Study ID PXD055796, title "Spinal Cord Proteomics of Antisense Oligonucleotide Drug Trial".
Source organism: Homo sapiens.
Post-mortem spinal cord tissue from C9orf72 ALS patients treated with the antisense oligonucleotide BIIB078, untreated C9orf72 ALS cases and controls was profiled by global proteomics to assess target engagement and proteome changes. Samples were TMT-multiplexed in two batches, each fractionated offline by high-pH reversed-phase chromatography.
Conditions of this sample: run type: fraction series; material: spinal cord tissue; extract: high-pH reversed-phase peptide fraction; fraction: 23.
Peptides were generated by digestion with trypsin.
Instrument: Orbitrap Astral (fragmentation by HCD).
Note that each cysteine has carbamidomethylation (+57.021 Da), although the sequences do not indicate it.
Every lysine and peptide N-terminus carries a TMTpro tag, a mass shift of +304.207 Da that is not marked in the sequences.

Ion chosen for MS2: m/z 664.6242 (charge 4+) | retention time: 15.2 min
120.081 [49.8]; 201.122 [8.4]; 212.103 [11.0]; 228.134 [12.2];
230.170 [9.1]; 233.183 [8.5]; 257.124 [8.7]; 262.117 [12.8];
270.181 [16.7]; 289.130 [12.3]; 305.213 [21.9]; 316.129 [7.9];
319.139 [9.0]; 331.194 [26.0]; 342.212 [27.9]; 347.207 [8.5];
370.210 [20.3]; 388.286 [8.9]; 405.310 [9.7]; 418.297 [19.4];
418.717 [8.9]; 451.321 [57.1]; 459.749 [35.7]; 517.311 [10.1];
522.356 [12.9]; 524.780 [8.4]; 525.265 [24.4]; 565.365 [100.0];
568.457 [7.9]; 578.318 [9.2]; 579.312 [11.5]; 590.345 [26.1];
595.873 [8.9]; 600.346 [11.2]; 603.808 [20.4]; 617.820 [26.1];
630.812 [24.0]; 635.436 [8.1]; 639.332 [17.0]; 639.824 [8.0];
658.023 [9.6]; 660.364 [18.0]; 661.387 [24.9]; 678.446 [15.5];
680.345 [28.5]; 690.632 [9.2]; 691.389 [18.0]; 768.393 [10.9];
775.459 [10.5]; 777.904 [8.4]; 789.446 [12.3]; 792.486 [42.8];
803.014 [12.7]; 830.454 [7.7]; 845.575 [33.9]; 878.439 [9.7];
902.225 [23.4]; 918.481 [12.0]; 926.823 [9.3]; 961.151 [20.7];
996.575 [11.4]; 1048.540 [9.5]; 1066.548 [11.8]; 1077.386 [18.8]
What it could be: {"LGDAQEMR[+0.9840]AVVLAGFGGLNK": "high, 90%"}
Modified residues: citrullination on R8 | Elemental formula: C105[13C]14H197N27[15N]4O34S | Precursor mass error: -1.3 ppm | Cleavages seen: 12 of 19 | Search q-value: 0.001
Assigned peaks: 120.08 [immonium F], 228.13 [internal LN], 262.12 [internal GFG], 270.18 [internal AVV], 289.13 [internal MR[+0.9840]], 305.21 [cleaved tag], 319.14 [internal GFGG], 418.30 [b1], 451.32 [y1], 565.37 [y2], 590.35 [b3], 603.81 [b8++], 630.81 [b9-NH3++], 639.33 [b9++], 660.36 [precursor-NH3++++], 661.39 [b4], 678.45 [y3], 680.35 [b10-NH3++], 775.46 [y5-NH3], 789.45 [b5], 792.49 [y5], 830.45 [b13++], 918.48 [b6], 996.58 [y7]